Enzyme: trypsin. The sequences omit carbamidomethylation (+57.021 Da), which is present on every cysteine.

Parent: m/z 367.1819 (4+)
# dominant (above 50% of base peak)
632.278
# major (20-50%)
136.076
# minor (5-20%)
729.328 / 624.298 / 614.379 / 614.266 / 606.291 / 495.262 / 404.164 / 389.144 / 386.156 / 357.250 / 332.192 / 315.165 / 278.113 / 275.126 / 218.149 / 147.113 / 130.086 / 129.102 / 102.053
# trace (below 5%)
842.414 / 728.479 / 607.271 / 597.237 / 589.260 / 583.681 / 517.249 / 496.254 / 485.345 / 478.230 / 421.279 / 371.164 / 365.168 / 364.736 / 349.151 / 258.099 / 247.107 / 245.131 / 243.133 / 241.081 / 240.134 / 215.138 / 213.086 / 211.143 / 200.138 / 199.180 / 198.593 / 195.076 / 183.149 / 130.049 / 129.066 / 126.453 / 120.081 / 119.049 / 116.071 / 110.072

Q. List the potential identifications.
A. HHEIDPLEYNAK, 0.99

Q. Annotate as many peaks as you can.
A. 147.113 [y1], 218.149 [y2], 332.192 [y3], 624.298 [y5], 275.126 [b2], 404.164 [b3], 517.249 [b4], 632.278 [b5], 729.328 [b6], 365.168 [b6^2+], 842.414 [b7], 129.102 [y1-18], 130.086 [y1-17], 200.138 [y2-18], 315.165 [y3-17], 478.230 [y4-17], 606.291 [y5-18], 607.271 [y5-17], 386.156 [b3-18], 614.266 [b5-18], 183.149 [PL-28 internal], 211.143 [PL internal], 213.086 [DP internal], 215.138 [EI-28 internal], 243.133 [EI internal], 278.113 [YN internal], 349.151 [YNA internal], 110.072 [imm H], 136.076 [imm Y]

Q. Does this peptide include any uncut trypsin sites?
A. No.

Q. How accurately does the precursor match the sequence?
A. m/z (calc) = 367.1822; error = -0.8 ppm.